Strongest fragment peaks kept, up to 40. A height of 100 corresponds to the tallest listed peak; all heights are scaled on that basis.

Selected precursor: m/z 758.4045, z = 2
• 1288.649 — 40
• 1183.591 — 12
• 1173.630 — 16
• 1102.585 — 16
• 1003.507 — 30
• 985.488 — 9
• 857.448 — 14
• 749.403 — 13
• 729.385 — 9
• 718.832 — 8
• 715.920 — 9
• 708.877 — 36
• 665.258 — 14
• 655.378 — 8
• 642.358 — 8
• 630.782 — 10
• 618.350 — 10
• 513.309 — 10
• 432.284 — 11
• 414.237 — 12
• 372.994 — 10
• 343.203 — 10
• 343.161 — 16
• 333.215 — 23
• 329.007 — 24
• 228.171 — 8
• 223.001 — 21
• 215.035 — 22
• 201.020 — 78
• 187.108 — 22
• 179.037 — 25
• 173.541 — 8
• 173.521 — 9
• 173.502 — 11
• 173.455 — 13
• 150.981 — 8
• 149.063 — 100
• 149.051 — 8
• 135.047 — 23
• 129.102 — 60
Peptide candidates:
  VKDAVEQQGEVK[Carboxymethyl]K (confidence 75%)
Annotated peaks:
  333.22 y2+
  432.28 y3+
  618.35 y5+
  1003.51 y8+
  1102.59 y9+
  1173.63 y10+
  1288.65 y11+
  708.88 y12++
  228.17 b2+
  343.20 b3+
  414.24 b4+
  513.31 b5+
  642.36 b6+
  1183.59 b11+
  129.10 y1-H2O+
  729.39 y6-NH3+
  857.45 y7-NH3+
  985.49 y8-H2O+
  749.40 precursor-H2O++

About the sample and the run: Sample organism: Homo sapiens. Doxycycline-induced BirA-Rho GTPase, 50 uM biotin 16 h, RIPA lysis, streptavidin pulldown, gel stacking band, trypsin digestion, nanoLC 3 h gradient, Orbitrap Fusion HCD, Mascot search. Recorded for this sample: material: immortalized podocytes, streptavidin pulldown; treatment: BioID bait Cdc42; genotype: wild type. Proteolytic enzyme: trypsin. For these measurements the instrument was Orbitrap Fusion.